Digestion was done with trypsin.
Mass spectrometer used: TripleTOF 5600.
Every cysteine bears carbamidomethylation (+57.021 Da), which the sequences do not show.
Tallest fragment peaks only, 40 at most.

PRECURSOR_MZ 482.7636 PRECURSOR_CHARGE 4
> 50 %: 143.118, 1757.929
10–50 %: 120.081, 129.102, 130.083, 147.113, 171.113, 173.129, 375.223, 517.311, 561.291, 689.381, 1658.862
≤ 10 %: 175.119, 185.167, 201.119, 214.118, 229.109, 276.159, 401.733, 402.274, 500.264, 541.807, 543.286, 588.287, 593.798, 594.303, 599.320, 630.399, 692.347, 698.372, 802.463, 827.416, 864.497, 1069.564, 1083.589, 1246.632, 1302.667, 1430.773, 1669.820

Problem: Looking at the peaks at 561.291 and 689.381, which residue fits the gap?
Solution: Gap of 128.090 observed, consistent with residue mass 128.095 for lysine (K).

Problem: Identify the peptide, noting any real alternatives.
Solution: GLVNNKEIEELKADVEK
Probability correct: 99%
Other candidates: none

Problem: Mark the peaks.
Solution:
129.10  y(1)-H2O
143.12  a(2)
147.11  y(1)
171.11  b(2)
214.12  int(VN)
276.16  y(2)
375.22  y(3)
401.73  y(7)++
543.29  y(5)-H2O
561.29  y(5)
689.38  y(6)
802.46  y(7)
1302.67  y(11)
1430.77  y(12)
1658.86  y(14)
1757.93  y(15)

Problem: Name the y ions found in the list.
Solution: y1, y2, y3, y5, y6, y7, y11, y12, y14 and y15.

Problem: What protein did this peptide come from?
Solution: Serine hydroxymethyltransferase (E5676_scaffold275G00690, A0A5A7SVK0), residues 436 to 452.